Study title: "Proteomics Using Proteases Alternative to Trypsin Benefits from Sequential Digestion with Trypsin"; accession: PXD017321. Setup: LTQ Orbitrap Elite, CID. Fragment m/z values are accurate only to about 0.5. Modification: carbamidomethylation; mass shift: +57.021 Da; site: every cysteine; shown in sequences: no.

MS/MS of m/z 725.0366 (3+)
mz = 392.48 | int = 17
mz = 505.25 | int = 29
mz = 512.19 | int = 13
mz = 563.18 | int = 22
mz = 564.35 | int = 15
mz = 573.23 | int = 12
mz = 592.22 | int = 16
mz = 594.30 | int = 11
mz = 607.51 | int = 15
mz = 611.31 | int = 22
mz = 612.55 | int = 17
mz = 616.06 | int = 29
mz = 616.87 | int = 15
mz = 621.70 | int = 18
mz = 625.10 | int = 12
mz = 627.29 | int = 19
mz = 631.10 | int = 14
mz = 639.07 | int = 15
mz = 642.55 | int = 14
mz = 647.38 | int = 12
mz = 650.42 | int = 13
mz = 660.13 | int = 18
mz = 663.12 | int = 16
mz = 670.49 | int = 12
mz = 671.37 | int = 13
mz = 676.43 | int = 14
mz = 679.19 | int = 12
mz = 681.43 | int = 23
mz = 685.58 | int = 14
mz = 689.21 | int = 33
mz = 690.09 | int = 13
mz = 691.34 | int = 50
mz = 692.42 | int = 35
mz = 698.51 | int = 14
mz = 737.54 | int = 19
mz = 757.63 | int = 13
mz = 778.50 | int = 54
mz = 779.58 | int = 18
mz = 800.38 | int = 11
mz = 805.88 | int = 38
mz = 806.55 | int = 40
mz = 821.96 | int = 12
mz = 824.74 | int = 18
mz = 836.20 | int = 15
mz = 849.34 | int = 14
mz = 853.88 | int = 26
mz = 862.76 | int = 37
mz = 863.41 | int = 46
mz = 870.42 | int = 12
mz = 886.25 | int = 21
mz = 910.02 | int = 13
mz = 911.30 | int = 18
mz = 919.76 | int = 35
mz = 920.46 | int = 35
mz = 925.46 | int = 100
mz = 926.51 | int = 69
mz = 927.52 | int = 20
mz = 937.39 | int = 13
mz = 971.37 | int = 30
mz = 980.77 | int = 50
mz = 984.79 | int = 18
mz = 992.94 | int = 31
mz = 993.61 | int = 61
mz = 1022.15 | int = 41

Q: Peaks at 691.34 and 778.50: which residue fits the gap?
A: The separation is 87.16, consistent with serine (S) at residue mass 87.03.

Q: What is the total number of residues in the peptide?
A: The peptide has 20 residues.

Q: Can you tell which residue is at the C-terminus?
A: Leucine or isoleucine [L/I].

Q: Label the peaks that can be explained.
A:
m/z 563.18: b5 or y5
m/z 647.38: y12^2
m/z 691.34: y6
m/z 698.51: b13^2
m/z 778.50: y7
m/z 779.58: y7+i
m/z 805.88: y15^2 or b15^2
m/z 863.41: y16^2
m/z 919.76: b17^2
m/z 925.46: y8
m/z 926.51: y8+i
m/z 937.39: b9
m/z 992.94: b18^2

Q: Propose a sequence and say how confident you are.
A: {"DVSFNYPGGPTIFSKLNFGL": 0.99}

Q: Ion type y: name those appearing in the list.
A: y6, y7, y8, y12 and y16.

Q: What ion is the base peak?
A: m/z 925.46 is labelled y8, which refers to the last 8 residues (FSKLNFGL), charge 1+.

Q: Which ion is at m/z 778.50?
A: Peak at m/z 778.50, assigned y7: the last 7 residues (SKLNFGL), charge 1+.